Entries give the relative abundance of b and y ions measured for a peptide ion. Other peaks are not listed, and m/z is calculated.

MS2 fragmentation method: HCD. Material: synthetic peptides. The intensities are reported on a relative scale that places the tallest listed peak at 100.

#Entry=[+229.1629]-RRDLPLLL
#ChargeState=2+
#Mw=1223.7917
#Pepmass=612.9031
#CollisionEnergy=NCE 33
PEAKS
385.745, 50 b4^2;
455.323, 25 y4;
490.814, 75 b6^2;
547.356, 100 b7^2;
568.407, 75 y5;
657.399, 50 b3

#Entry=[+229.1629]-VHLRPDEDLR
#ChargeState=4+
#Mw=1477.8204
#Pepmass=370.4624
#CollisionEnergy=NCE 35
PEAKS
175.119, 47 y1;
233.652, 20 b2^2;
245.832, 5 b4^3;
278.183, 1 b5^3;
288.203, 100 y2;
316.526, 53 b6^3;
329.239, 86 b1;
359.540, 4 b7^3;
368.245, 10 b4^2;
372.680, 7 y6^2;
384.204, 12 y9^3;
397.882, 5 b8^3;
403.230, 28 y3;
416.771, 1 b5^2;
450.730, 17 y7^2;
466.298, 31 b2;
474.285, 40 b6^2;
507.272, 64 y8^2;
532.273, 17 y4;
538.806, 8 b7^2;
575.802, 8 y9^2;
579.382, 4 b3;
596.320, 13 b8^2;
647.299, 6 y5;
744.352, 18 y6

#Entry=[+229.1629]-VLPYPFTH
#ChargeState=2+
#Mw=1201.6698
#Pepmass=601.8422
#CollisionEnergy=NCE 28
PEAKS
156.077, 100 y1;
257.124, 41 y2;
329.239, 10 b1;
404.193, 2 y3;
442.323, 29 b2;
501.246, 19 y4;
539.375, 3 b3;
702.439, 51 b4;
761.362, 2 y6;
799.492, 3 b5;
946.560, 12 b6;
1047.608, 11 b7

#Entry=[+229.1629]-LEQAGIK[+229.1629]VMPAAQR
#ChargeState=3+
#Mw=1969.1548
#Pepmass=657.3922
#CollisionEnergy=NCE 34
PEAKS
175.119, 89 y1;
343.254, 44 b1;
472.297, 44 b2;
542.305, 44 y5;
565.339, 22 y8^2;
599.882, 78 b7^2;
649.416, 100 b8^2;
671.393, 22 b4;
673.345, 33 y6;
685.911, 22 y11^2;
714.936, 100 b9^2;
728.414, 22 b5;
749.940, 33 y12^2;
772.413, 22 y7;
798.981, 33 b11^2;
814.461, 33 y13^2;
834.500, 33 b12^2;
898.529, 44 b13^2

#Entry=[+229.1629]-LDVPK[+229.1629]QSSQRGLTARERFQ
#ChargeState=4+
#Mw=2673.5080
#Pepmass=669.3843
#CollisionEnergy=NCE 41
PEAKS
147.076, 12 y1;
294.145, 9 y2;
303.163, 5 y7^3;
343.254, 16 b1;
403.717, 1 y6^2;
450.246, 17 y3;
458.281, 100 b2;
506.334, 16 b5^2;
512.606, 1 y13^3;
533.319, 6 b10^3;
539.294, 4 y9^2;
552.326, 1 b11^3;
557.350, 26 b3;
570.363, 9 b6^2;
579.289, 8 y4;
590.021, 3 b12^3;
613.879, 7 b7^2;
617.344, 2 y10^2;
623.703, 2 b13^3;
647.383, 3 b14^3;
657.395, 7 b8^2;
681.373, 2 y11^2;
699.416, 4 b15^3;
706.729, 9 y16^3;
721.424, 6 b9^2;
739.752, 14 y17^3;
742.430, 10 b16^3;
768.406, 4 y13^2;
778.094, 4 y18^3;
1020.559, 3 y8;
1059.590, 3 y16^2;
1077.580, 4 y9

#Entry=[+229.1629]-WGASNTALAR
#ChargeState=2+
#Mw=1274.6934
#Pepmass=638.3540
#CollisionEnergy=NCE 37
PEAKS
175.119, 100 y1;
246.156, 11 y2;
359.240, 6 y3;
416.250, 34 b1;
430.277, 17 y4;
473.271, 19 b2;
531.325, 7 y5;
544.308, 21 b3;
631.340, 22 b4;
645.368, 7 y6;
732.400, 15 y7;
745.383, 34 b5;
803.437, 12 y8;
846.431, 35 b6;
860.458, 95 y9;
917.468, 75 b7;
1030.552, 34 b8

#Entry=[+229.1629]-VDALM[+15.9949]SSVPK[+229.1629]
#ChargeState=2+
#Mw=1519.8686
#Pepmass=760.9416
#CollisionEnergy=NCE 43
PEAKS
329.239, 16 b1;
376.276, 13 y1;
444.266, 58 b2;
473.328, 100 y2;
515.303, 32 b3;
572.397, 5 y3;
628.387, 24 b4;
659.429, 6 y4;
746.461, 5 y5;
775.422, 2 b5;
949.486, 1 b7

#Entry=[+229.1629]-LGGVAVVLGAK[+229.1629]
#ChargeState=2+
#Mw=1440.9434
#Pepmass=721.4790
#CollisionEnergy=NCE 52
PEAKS
343.254, 52 b1;
376.276, 27 y1;
400.276, 42 b2;
447.313, 9 y2;
457.297, 100 b3;
504.334, 18 y3;
556.366, 85 b4;
617.418, 9 y4;
627.403, 83 b5;
716.487, 3 y5;
726.471, 22 b6;
825.540, 5 b7

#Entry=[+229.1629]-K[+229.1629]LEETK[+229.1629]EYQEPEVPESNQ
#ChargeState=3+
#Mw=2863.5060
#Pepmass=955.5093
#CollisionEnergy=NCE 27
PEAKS
147.076, 11 y1;
261.119, 10 y2;
348.151, 10 y3;
415.281, 1 b3^2;
574.247, 100 y5;
587.428, 1 b1;
673.315, 6 y6;
708.955, 2 b6^2;
773.476, 5 b7^2;
855.008, 4 b8^2;
899.411, 9 y8;
919.037, 10 b9^2;
983.559, 41 b10^2;
1032.085, 1 b11^2;
1096.606, 32 b12^2;
1146.141, 94 b13^2;
1259.188, 6 b15^2;
1302.704, 3 b16^2;
1359.726, 3 b17^2

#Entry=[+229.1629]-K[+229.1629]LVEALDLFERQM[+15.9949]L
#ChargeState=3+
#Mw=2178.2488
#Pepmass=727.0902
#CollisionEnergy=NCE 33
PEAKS
279.137, 4 y2;
294.218, 9 b1^2;
350.760, 18 b2^2;
400.294, 40 b3^2;
407.196, 1 y3;
464.815, 48 b4^2;
500.334, 45 b5^2;
556.876, 32 b6^2;
563.297, 7 y4;
587.428, 3 b1;
614.389, 100 b7^2;
670.931, 34 b8^2;
692.340, 7 y5;
744.466, 14 b9^2;
799.581, 1 b3;
808.987, 11 b10^2;
839.408, 11 y6;
887.037, 4 b11^2;
928.623, 3 b4;
951.067, 3 b12^2;
952.492, 13 y7;
999.660, 2 b5;
1067.519, 10 y8;
1112.744, 1 b6;
1180.603, 4 y9;
1227.771, 2 b7;
1251.640, 4 y10;
1380.683, 4 y11;
1479.751, 1 y12

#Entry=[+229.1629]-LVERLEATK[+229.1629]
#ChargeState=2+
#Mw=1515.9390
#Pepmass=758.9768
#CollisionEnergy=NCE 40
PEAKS
343.254, 100 b1;
364.237, 2 b4^2;
376.276, 95 y1;
442.323, 60 b2;
473.798, 41 y6^2;
477.323, 30 y2;
485.300, 8 b6^2;
538.319, 5 y7^2;
548.361, 51 y3;
571.365, 49 b3;
587.853, 7 y8^2;
677.403, 29 y4;
727.466, 39 b4;
790.487, 45 y5;
840.550, 7 b5;
946.588, 10 y6;
969.593, 37 b6;
1040.630, 9 b7;
1075.631, 7 y7;
1141.678, 14 b8;
1174.699, 13 y8